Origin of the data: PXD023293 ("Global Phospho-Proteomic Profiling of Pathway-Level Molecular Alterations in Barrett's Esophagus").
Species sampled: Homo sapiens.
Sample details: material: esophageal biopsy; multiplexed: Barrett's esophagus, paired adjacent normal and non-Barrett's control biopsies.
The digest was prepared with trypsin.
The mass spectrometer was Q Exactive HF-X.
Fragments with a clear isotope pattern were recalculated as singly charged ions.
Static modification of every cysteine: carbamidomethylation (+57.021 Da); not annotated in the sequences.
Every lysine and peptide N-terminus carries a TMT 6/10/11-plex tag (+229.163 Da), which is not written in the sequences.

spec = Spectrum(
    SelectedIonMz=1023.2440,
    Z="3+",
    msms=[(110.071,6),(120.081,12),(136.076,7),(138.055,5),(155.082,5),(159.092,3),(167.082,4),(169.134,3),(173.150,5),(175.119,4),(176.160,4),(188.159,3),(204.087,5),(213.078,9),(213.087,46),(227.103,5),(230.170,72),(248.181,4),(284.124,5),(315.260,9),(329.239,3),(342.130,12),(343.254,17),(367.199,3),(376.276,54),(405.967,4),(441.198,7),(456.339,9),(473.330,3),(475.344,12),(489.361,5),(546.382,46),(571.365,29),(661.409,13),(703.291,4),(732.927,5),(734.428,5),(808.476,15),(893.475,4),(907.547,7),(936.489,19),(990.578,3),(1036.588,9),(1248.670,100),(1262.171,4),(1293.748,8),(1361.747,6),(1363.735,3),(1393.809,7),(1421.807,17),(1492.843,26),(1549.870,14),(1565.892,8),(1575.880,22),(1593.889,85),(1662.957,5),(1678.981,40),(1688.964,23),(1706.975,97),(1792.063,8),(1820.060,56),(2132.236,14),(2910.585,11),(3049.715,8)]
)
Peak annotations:
1248.670,y9
1706.975,b11
1593.889,b10
230.170,cleaved tag
1820.060,b12
376.276,y1
546.382,y3
213.087,internal-PD
1678.981,a11
571.365,b3
1492.843,b9
1688.964,b11-H2O
1575.880,y12
936.489,b6
1421.807,b8
343.254,b1
808.476,y5
2132.236,y15
661.409,y4
475.344,y2
120.081,imm(F)
342.130,internal-PDE
456.339,b2
315.260,a1
1036.588,y7
1565.892,a10
1293.748,b7
1792.063,a12
136.076,imm(Y)
1393.809,a8
907.547,y6
441.198,internal-PDEV
1361.747,y10
734.428,b4
703.291,internal-PDEVFD
Top candidate: ILDYSDKQATLIPDEVFDAVK - confident, 99%
Theoretical neutral mass: 3066.7098 Da; Mass error: +0.1 ppm; Bonds covered: 18 of 20; Order not fixed by the main ion series: S5-D6, P13-D14